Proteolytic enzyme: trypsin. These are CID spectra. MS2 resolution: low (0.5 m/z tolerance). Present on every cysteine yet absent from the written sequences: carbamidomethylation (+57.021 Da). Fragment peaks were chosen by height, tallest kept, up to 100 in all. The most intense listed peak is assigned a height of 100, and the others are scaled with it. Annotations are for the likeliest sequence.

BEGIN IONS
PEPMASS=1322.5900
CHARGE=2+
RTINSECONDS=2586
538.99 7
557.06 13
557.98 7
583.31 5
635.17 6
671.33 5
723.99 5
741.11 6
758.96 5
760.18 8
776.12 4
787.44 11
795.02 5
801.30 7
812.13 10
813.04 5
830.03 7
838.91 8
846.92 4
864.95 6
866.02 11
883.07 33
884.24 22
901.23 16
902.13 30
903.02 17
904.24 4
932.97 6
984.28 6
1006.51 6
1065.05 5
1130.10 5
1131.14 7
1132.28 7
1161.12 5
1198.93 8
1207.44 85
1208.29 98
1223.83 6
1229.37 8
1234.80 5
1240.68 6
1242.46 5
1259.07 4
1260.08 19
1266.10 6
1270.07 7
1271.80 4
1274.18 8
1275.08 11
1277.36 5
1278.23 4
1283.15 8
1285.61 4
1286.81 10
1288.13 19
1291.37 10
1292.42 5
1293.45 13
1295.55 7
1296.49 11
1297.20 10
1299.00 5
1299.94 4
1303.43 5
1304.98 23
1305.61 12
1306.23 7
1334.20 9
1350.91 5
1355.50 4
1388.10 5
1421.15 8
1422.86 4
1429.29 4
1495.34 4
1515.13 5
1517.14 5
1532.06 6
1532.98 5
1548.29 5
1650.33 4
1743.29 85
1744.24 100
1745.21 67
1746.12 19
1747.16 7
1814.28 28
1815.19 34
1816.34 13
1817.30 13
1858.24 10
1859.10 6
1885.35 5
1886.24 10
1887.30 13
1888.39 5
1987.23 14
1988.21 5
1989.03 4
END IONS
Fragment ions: b6 or y5 at 557.06, y7 at 787.44, b9-H2O at 812.13, b9-H2O isotope at 813.04, b10 at 901.23, y8 at 902.13, y8 isotope at 903.02, y23++ at 1207.44, y11-NH3 at 1242.46
Proposed peptide: TEPSAATTAAPEEEEEVDETGVEPR - 90%
Modified residues: none
Formula: C108H170N28O49
Theoretical neutral mass: 2643.1671 Da
Error: -0.6 ppm
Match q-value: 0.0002
Measured neutral mass: 2643.165 Da
Stretches of unproven order: T1-E2, P3-A10, P11-V17, E19-R25